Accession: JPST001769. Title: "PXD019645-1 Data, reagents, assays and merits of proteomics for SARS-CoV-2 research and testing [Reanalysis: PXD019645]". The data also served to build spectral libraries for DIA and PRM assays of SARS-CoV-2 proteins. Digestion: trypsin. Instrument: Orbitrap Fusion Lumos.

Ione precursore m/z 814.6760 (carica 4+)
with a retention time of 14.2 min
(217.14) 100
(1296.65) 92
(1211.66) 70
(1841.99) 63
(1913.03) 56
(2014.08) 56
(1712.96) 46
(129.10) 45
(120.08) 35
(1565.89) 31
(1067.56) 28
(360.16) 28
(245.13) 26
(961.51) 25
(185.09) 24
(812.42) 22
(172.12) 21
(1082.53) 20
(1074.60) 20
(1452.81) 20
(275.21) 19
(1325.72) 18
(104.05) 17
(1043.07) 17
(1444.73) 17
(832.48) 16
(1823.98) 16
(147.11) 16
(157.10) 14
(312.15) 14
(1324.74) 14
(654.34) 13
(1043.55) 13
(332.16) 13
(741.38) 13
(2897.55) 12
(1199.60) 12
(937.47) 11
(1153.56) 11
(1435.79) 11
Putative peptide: MIDPVKEEASAATAEFLQLHLESVEELKK
ID confidence: 99%
Modifications: none
Monoisotopic mass: 3254.6744 Da
Matched intensity: 80%
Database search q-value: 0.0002
Observed mass: 3254.675 Da
Order not fixed by the main ion series: M1-I2, P4-A11, S23-L27
Peak identities: {"147.11": "y1+", "275.21": "y2+", "832.48": "y7+", "961.51": "y8+", "1074.60": "y9+", "1211.66": "y10+", "1324.74": "y11+", "1452.81": "y12+", "1565.89": "y13+", "1712.96": "y14+", "1841.99": "y15+", "1913.03": "y16+", "2014.08": "y17+", "1043.07": "y18++", "245.13": "b2+", "360.16": "b3+", "129.10": "y1-H2O+", "1435.79": "y12-NH3+", "1823.98": "y15-H2O+", "1082.53": "b10-H2O+", "1153.56": "b11-H2O+", "1296.65": "b24-H2O++", "217.14": "a2+", "332.16": "a3+", "312.15": "int. DPV", "104.05": "M immonium", "120.08": "F immonium"}